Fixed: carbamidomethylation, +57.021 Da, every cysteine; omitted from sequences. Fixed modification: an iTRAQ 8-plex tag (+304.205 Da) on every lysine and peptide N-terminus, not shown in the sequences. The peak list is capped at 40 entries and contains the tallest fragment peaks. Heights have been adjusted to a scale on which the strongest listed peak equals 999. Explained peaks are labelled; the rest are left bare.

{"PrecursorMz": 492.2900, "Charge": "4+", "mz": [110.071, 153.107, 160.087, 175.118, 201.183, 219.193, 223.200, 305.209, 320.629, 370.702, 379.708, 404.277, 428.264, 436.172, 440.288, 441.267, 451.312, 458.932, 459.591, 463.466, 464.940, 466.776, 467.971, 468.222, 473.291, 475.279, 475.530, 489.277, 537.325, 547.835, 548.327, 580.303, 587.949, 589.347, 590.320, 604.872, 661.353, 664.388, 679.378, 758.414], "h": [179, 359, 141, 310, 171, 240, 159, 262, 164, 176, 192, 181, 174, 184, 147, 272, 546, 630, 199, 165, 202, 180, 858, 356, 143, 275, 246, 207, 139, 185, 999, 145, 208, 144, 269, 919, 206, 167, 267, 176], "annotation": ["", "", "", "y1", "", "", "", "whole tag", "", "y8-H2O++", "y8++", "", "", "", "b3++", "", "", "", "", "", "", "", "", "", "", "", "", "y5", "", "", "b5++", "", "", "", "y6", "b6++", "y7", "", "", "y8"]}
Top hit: KAASELPATASGVR
Match probability: 0.90
Next best: n/a
Chemical formula: C71[13C]14H148N24[15N]2O26
Theoretical neutral mass: 1965.1468 Da
Error: -8.1 ppm
Share of listed intensity explained: 35%
Cleavages seen: 7 of 13
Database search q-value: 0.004
Species: Phaeodactylum tricornutum
Stretches of unproven order: K1-A3, S4-E5, A10-V13

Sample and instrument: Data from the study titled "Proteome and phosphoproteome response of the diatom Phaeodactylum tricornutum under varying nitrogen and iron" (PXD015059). Origin (species): Phaeodactylum tricornutum. The sample: material: cells. Digested with trypsin. The instrument was LTQ Orbitrap Velos.